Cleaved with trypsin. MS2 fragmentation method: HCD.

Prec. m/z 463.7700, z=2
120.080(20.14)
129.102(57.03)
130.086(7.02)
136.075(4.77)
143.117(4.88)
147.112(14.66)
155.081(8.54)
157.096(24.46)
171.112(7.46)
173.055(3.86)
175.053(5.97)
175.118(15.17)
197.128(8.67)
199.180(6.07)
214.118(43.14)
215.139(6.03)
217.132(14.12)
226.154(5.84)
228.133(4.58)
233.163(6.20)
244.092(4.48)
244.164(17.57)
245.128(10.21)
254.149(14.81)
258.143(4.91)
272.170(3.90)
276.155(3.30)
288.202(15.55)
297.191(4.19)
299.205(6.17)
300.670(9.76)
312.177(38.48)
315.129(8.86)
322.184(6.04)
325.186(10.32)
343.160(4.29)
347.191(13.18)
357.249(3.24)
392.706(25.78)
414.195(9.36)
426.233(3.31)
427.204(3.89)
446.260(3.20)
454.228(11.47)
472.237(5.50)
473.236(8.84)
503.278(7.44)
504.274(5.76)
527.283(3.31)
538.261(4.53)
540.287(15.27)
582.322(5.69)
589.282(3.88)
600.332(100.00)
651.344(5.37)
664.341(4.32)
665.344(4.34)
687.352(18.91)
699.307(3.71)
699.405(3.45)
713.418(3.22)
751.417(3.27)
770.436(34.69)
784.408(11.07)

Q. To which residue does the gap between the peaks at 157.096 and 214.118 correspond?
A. Here the gap is 57.022, a match for glycine (G) with its residue mass of 57.021.

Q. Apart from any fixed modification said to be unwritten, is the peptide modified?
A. Yes. To be listed: carbamylation on the N-terminus.

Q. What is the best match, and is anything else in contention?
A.
- (carb)-IGLPGVAEK - strong

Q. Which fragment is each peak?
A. 600.332 = y6, 129.102 = a1, 214.118 = b2, 770.436 = y8, 157.096 = b1, 254.149 = internal PGV, 147.112 = y1, 347.191 = y3, 454.228 = internal PGVAE, 325.186 = internal GLPG, 300.670 = y6 2+, 155.081 = internal PG, 171.112 = internal GL, 503.278 = y5, 130.086 = y1-NH3, 299.205 = a3, 582.322 = y6-H2O, 258.143 = y2-H2O, 143.117 = internal GL-CO, 228.133 = internal GVA, 276.155 = y2, 713.418 = y7, 446.260 = y4

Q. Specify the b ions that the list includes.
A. b1 and b2.